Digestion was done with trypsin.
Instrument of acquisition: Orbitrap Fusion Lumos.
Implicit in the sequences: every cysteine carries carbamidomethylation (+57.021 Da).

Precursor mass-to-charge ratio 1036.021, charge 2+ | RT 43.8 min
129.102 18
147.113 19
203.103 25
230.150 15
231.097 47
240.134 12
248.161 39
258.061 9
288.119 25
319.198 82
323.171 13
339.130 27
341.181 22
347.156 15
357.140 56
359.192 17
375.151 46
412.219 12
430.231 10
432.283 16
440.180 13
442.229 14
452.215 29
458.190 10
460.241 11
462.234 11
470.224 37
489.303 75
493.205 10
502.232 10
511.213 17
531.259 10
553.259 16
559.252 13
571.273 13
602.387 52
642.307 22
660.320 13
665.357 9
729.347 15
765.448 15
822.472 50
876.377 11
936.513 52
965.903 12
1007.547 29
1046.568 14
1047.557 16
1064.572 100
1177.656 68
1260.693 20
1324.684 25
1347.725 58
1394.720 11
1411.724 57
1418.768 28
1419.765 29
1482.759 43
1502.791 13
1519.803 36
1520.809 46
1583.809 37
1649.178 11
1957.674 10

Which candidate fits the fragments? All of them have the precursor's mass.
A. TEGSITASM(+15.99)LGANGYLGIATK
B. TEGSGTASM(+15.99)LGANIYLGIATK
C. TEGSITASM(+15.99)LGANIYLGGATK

It is A, TEGSITASM(+15.99)LGANGYLGIATK. A count of matched b and y ions gives 20 for A, 10 for B and 16 for C.

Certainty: high, 99%
Identified fragments: 147.113 y1 +K, 248.161 y2 +T, 319.198 y3 +A, 432.283 y4 +I, 489.303 y5 +G, 602.387 y6 +L, 765.448 y7 +Y, 822.472 y8 +G, 936.513 y9 +N, 1007.547 y10 +A, 1064.572 y11 +G, 1177.656 y12 +L, 1324.684 y13 +M(+15.99), 1411.724 y14 +S, 1482.759 y15 +A, 1583.809 y16 +T, 231.097 b2 +TE, 288.119 b3 +G, 375.151 b4 +S, 660.320 b7 +ITA, 129.102 y1-H2O, 230.150 y2-H2O, 1046.568 y11-H2O, 1260.693 y13-CH4SO, 1347.725 y14-CH4SO, 1418.768 y15-CH4SO, 1519.803 y16-CH4SO, 357.140 b4-H2O, 470.224 b5-H2O, 571.273 b6-H2O, 642.307 b7-H2O, 729.347 b8-H2O, 876.377 b9-H2O, 203.103 a2, 347.156 a4, 359.192 int(GSIT), 1419.765 y15-CH4SO+i, 1520.809 y16-CH4SO+i